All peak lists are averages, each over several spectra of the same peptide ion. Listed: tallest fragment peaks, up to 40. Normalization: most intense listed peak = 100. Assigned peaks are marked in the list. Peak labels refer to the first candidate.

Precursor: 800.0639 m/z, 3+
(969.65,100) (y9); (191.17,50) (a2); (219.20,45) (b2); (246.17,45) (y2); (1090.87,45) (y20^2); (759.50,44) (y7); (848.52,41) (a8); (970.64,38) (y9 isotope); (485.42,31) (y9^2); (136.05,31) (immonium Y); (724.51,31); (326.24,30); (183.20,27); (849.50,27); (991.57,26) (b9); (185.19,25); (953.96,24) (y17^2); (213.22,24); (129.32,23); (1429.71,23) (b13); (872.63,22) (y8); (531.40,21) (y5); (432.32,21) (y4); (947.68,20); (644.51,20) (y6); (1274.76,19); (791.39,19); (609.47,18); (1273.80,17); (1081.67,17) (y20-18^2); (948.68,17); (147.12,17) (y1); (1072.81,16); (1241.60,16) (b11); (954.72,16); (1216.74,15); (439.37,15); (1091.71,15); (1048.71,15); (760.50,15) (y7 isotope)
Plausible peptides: {"FAASDVREDYSSTPIDIVADVK": "99%"}
Modified residues: none | Molecular formula: C105H164N26O38 | Calculated mass: 2397.1700 Da | Order not shown by the fragments: F1-A2, A3-D5, V6-D9, Y10-S11, S12-T13, A19-D20

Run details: Sampled organism(s): Zea mays. The experiment used HCD for fragmentation. Fragment masses are of low resolution, good to about 0.5 m/z.